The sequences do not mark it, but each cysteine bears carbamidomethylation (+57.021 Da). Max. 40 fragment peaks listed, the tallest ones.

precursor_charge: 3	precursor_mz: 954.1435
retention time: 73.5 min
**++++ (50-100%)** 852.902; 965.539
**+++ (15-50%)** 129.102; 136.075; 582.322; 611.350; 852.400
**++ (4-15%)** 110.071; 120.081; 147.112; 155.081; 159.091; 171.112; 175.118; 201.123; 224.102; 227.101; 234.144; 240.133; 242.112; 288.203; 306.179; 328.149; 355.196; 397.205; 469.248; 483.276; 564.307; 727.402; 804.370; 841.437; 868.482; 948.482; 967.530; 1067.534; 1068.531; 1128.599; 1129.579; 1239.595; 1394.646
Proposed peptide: [Gln->pyro-Glu]-QKQTLPDDYLSMDTLYPGSLPPELR - 90%
Modifications: cyclisation to pyroglutamate on the N-terminus; Chemical formula: C128H198N30O42S; Source protein: Leucine-rich repeat-containing protein 37B (LRRC37B, Q96QE4); Location: 218-242; Organism: Homo sapiens; Measured neutral mass: 2859.409 Da
Marked peaks: y1 +R (175.118) | y2 +L (288.203) | y5 +PPE (611.350) | y5^2+ (306.179) | y8 +GSL (868.482) | y9 +P (965.539) | y9^2+ (483.276) | y10 +Y (1128.599) | b2 +[Gln->pyro-Glu]-QK (240.133) | b5 +QTL (582.322) | b5-18 (564.307) | int PG (155.081) | int LS (201.123) | int PGS-18 (224.102) | int PE (227.101) | int PGS (242.112) | int PGSL (355.196) | imm(Y) (136.075)

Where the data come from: Source organism: Homo sapiens. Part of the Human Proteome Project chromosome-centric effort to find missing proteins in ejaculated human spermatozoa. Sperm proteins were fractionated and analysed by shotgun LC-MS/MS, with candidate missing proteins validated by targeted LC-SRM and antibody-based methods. Sample conditions: material: ejaculated spermatozoa. The protein sample was treated with trypsin for digestion. Acquired with HCD fragmentation.